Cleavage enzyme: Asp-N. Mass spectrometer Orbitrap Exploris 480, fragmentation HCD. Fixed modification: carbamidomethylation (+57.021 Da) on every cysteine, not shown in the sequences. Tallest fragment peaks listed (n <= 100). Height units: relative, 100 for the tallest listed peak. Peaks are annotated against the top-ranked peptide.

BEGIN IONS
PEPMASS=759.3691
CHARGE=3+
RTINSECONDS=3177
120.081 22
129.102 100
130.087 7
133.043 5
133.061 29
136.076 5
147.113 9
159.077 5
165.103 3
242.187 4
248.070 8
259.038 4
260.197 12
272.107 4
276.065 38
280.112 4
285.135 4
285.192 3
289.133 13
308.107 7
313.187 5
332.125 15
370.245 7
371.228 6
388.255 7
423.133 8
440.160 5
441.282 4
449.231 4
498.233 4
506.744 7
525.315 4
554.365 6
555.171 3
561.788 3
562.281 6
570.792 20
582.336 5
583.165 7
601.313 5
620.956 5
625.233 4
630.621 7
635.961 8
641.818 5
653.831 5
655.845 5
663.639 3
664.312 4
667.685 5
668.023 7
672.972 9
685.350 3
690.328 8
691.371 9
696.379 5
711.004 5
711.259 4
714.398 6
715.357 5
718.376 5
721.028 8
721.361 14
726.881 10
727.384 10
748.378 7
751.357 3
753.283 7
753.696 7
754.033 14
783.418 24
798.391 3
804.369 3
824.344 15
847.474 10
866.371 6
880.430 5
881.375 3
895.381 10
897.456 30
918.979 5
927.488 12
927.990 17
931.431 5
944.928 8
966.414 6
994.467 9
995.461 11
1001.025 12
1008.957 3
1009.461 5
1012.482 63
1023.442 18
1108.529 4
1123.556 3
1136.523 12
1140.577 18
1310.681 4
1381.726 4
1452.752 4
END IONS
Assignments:
* 147.11 = y1
* 260.20 = y2
* 388.26 = y3
* 525.32 = y4
* 582.34 = y5
* 696.38 = y6
* 783.42 = y7
* 897.46 = y8
* 449.23 = y8^2
* 1012.48 = y9
* 506.74 = y9^2
* 1140.58 = y10
* 570.79 = y10^2
* 1310.68 = y12
* 655.85 = y12^2
* 1381.73 = y13
* 1452.75 = y14
* 726.88 = y14^2
* 847.47 = y16^2
* 927.49 = y17^2
* 1001.03 = y18^2
* 667.69 = y18^3
* 721.03 = y19^3
* 276.07 = b2
* 423.13 = b3
* 583.17 = b4
* 711.26 = b5
* 824.34 = b6
* 895.38 = b7
* 966.41 = b8
* 1023.44 = b9
* 1136.52 = b10
* 690.33 = b12^2
* 944.93 = b17^2
* 1008.96 = b18^2
* 129.10 = y1-H2O
* 130.09 = y1-NH3
* 242.19 = y2-H2O
* 370.25 = y3-H2O
* 371.23 = y3-NH3
* 880.43 = y8-NH3
* 994.47 = y9-H2O
* 995.46 = y9-NH3
* 498.23 = y9-NH3^2
* 1123.56 = y10-NH3
* 561.79 = y10-H2O^2
* 562.28 = y10-NH3^2
* 718.38 = y14-NH3^2
* 918.98 = y17-NH3^2
* 248.07 = a2
* 555.17 = a4
* 1108.53 = a10
* 753.70 = prec-NH3^3
* 280.11 = int CF-CO
* 289.13 = int CK
* 308.11 = int CF
* 313.19 = int IAAG
* 120.08 = imm(F)
* 133.04 = imm(C(cam))
* 668.02 = y18^3 iso1
* 721.36 = y19^3 iso1
* 727.38 = y14^2 iso1
* 754.03 = prec-NH3^3 iso1
* 927.99 = y17^2 iso1
* 1009.46 = b18^2 iso1
Candidates:
1. DCFCKIAAGIKN[+0.9840]NSNGHQLK (very high, 99%)
PTMs: deamidation on N12
Elemental formula: C95H154N30O31S2
Precursor mass error: +0.7 ppm